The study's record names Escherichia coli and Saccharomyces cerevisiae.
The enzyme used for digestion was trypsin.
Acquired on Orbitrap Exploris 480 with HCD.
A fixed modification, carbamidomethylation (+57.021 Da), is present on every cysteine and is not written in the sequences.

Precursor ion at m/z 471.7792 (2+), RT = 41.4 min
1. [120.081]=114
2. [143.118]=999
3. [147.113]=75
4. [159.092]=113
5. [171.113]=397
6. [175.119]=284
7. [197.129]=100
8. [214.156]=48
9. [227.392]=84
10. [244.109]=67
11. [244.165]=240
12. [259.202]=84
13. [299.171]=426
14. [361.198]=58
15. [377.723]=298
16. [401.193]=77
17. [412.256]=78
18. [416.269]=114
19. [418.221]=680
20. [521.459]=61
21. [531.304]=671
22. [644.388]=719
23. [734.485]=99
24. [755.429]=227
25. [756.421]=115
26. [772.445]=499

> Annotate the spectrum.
{"a2": 143.12, "Imm-W": 159.09, "b2": 171.11, "y1": 175.12, "int(GW)": 244.11, "b3": 299.17, "y2": 361.20, "y3-NH3": 401.19, "b4": 412.26, "y3": 418.22, "y4": 531.30, "y5": 644.39, "y6": 772.45}

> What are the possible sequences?
GLQLIGWR, probability 0.99

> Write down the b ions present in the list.
b2, b3 and b4.